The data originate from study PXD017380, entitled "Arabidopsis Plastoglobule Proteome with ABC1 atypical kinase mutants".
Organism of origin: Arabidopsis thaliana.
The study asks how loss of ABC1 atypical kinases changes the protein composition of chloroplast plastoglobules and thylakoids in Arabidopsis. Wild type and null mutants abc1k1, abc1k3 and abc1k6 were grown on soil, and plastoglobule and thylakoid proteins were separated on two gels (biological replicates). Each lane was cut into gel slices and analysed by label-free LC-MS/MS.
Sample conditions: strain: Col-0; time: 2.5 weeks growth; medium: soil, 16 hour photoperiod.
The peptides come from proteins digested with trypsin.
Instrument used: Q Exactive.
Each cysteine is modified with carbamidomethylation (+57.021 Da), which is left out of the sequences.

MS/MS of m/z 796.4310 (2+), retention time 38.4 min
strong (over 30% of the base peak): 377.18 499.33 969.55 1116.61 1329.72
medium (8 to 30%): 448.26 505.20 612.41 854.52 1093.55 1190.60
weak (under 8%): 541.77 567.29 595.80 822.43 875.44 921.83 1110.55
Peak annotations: 499.33 -> y5, 612.41 -> y6, 854.52 -> y8, 969.55 -> y9, 1116.61 -> y10, 1329.72 -> y12, 377.18 -> b3, 1093.55 -> b9, 1190.60 -> b10
Hits:
#1 VYNVFDNQLPAALK (prob. 99%)
Calculated monoisotopic mass: 1590.8406 Da; Mass error: +4.3 ppm; Explained intensity: 84%; Bonds covered: 8 of 13; Order not shown by the fragments: V1-Y2, N7-Q8, A11-K14